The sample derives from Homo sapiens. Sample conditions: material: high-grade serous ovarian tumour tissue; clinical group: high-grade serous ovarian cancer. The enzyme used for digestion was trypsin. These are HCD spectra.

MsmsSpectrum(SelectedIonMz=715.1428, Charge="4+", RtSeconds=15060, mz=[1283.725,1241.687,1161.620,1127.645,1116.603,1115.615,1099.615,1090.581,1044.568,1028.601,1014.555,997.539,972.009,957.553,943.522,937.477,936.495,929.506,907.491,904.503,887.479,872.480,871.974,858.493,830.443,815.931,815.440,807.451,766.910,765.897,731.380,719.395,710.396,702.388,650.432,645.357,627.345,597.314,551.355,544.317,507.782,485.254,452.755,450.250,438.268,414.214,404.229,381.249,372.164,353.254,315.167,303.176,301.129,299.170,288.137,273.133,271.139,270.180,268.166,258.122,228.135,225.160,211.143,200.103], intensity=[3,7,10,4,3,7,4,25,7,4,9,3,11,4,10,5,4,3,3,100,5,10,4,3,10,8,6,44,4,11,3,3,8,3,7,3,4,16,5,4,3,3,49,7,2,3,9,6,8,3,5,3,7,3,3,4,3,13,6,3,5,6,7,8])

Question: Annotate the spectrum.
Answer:
904.503  y8
452.755  y8^2
807.451  y7
1090.581  y9
597.314  y5
270.180  b3
1161.620  y10
404.229  y7^2
710.396  y6
372.164  internal-NWA
450.250  y4
211.143  internal-PL
301.129  internal-NW
381.249  internal-PLGL
268.166  internal-PLG
887.479  y8-NH3
228.135  internal-LN
1099.615  b11
273.133  internal-NW-CO
303.176  y3
258.122  internal-WA
645.357  internal-PLGLYT
299.170  internal-GQL
485.254  internal-ALNW
414.214  internal-LNW
731.380  y12^2
1283.725  b13

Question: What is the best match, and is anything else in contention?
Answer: {"AVVPLGLYTGQLALNWAWPPIFFGAR": "99%"}

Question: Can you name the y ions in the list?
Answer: y3, y4, y5, y6, y7, y8, y9, y10 and y12.